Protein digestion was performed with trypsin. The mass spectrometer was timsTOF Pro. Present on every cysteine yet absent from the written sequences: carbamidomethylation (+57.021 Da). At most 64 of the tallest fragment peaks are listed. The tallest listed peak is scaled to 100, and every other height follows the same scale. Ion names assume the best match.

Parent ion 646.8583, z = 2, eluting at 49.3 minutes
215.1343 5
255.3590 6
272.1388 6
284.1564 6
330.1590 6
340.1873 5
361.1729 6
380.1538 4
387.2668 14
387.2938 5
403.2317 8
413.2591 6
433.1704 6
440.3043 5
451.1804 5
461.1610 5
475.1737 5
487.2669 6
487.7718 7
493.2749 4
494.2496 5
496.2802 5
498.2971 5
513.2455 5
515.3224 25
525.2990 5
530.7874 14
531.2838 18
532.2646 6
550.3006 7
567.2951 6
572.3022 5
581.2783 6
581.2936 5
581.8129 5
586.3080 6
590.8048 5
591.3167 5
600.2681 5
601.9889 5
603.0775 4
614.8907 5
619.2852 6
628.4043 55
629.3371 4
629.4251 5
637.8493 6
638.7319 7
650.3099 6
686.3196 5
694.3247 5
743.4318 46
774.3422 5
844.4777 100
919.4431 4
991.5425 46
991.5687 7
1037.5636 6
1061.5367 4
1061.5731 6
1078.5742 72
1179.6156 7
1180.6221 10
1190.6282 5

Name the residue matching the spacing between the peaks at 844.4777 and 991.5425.
The separation is 147.0648, consistent with phenylalanine (F) at residue mass 147.0684.

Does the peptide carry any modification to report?
No.

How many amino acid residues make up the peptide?
The peptide is 11 residues long.

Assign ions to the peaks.
215.1343 b2; 284.1564 b3-H2O; 330.1590 int. TDL; 387.2668 y3; 487.2669 y8-H2O^2; 487.7718 y8-H2O^2+i; 496.2802 y8^2; 498.2971 y4-NH3; 515.3224 y4; 530.7874 y9-H2O^2; 531.2838 y9-NH3^2; 532.2646 b5-H2O; 628.4043 y5; 637.8493 parent-H2O^2; 743.4318 y6; 844.4777 y7; 991.5425 y8; 1061.5367 y9-NH3; 1078.5742 y9; 1179.6156 y10; 1180.6221 y10+i

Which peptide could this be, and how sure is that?
LTSFTDLQVIR [secure]

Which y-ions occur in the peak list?
y3, y4, y5, y6, y7, y8, y9 and y10.